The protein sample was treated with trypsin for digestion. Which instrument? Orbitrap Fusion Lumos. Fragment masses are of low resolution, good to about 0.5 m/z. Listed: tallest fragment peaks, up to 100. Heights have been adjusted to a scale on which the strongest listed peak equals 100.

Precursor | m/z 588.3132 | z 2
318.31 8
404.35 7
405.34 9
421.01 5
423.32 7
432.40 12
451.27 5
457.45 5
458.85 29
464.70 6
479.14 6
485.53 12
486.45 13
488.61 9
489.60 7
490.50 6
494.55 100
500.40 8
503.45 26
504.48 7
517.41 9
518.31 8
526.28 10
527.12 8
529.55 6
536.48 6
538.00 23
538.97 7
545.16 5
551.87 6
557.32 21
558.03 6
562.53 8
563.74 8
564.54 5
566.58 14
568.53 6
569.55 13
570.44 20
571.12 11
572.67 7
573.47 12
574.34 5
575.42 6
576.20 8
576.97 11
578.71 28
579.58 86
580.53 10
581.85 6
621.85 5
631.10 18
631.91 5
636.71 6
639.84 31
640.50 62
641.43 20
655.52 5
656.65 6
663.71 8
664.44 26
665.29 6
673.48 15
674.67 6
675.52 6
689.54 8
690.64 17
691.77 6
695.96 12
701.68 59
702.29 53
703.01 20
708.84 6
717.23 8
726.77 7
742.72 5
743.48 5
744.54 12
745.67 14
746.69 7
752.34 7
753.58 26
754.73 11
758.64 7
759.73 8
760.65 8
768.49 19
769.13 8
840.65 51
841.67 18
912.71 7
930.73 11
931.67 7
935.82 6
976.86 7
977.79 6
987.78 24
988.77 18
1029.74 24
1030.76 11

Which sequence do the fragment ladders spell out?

The precursor sits at m/z 588.3132 with charge 2+, so the neutral mass is 1174.612 Da.

Stepping through the y ions from the C-terminus, beginning from water plus a proton (19.018):
y 432.40: +413.38 = an unassigned stretch
y 503.45: +71.05 = A
y 640.50: +137.05 = H
y 753.58: +113.08 = L/I
y 840.65: +87.07 = S
y 987.78: +147.13 = F
The whole peptide (MH+) lies 187.84 above the last y ion, matching perhaps G + M, or S + T (order unknown)

b series, read from the N-terminus, starting from a proton (1.007):
b 423.32: +422.31 = an unassigned stretch
b 536.48: +113.16 = L/I
b 673.48: +137.00 = H
b 744.54: +71.06 = A
b 930.73: +186.19 = W
b 1029.74: +99.01 = V
The whole peptide (MH+ - H2O) lies 127.87 above the last b ion, matching K/Q

These steps get as far as <187.84>FSLHAWV(K/Q), leaving the gaps open. Mass does not tell L from I, so L stands for either.

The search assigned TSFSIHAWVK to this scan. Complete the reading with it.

187.84: TS, 188.080 by calculation
The whole peptide comes to 1174.613 Da, against 1174.612 measured.

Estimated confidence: confident, 99%
Explained peaks: y8++ = 494.55 | precursor-H2O++ = 579.58 | y5+ = 640.50 | y7+ = 840.65 | y6+ = 753.58 | y4+ = 503.45 | y8+ = 987.78 | b9+ = 1029.74 | y9++ = 538.00 | y5+ M+1 = 641.43 | y7+ M+1 = 841.67 | y8+ M+1 = 988.77 | b6+ = 673.48 | y4-NH3+ = 486.45 | b7+ = 744.54 | y3+ = 432.40 | b9+ M+1 = 1030.76 | y6+ M+1 = 754.73 | b8+ = 930.73 | b4-H2O+ = 405.34 | b3-H2O+ = 318.31 | b8+ M+1 = 931.67 | b4+ = 423.32 | y4+ M+1 = 504.48 | b5+ = 536.48 | b6+ M+1 = 674.67 | b6-H2O+ = 655.52